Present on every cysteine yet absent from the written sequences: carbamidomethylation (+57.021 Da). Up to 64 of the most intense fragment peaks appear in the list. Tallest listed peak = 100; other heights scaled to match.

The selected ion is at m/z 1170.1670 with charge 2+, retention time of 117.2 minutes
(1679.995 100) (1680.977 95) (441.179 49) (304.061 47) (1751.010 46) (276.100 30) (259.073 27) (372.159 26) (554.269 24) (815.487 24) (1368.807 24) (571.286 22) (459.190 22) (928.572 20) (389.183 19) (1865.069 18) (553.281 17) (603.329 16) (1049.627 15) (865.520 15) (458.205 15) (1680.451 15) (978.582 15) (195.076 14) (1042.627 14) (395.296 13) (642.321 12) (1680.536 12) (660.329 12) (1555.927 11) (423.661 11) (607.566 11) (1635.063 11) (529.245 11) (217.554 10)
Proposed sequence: QM(+15.99)LSIAPTLAQQLLLVDEVLK
How sure: fairly high, 90%
Modified residues: oxidation on M2 | Elemental formula: C105H183N25O32S | Backbone bonds with an ion: 8 of 20 | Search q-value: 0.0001 | Taxon: Toxoplasma gondii | Observed mass: 2338.319 Da | Order not fixed by the main ion series: Q1-M2, S4-I5, P7-L9, A10-L13, L15-V16, D17-K21
Annotated peaks:
(1679.995 100) [y15] (1680.977 95) [n/a] (441.179 49) [n/a] (304.061 47) [n/a] (1751.010 46) [y16] (276.100 30) [b2] (259.073 27) [b2-17] (372.159 26) [b3-17] (554.269 24) [n/a] (815.487 24) [y7] (1368.807 24) [y12] (571.286 22) [b5-18] (459.190 22) [b4-17] (928.572 20) [y8] (389.183 19) [b3] (1865.069 18) [n/a] (553.281 17) [n/a] (603.329 16) [y5] (1049.627 15) [n/a] (865.520 15) [n/a] (458.205 15) [b4-18] (1680.451 15) [n/a] (978.582 15) [n/a] (195.076 14) [n/a] (1042.627 14) [n/a] (395.296 13) [n/a] (642.321 12) [b6-18] (1680.536 12) [n/a] (660.329 12) [b6] (1555.927 11) [n/a] (423.661 11) [n/a] (607.566 11) [n/a] (1635.063 11) [n/a] (529.245 11) [n/a] (217.554 10) [n/a]

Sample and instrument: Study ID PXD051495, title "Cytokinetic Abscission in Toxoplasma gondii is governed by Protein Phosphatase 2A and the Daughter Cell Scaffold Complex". Species of origin: Toxoplasma gondii. The digestion used trypsin. The data come from Q Exactive HF.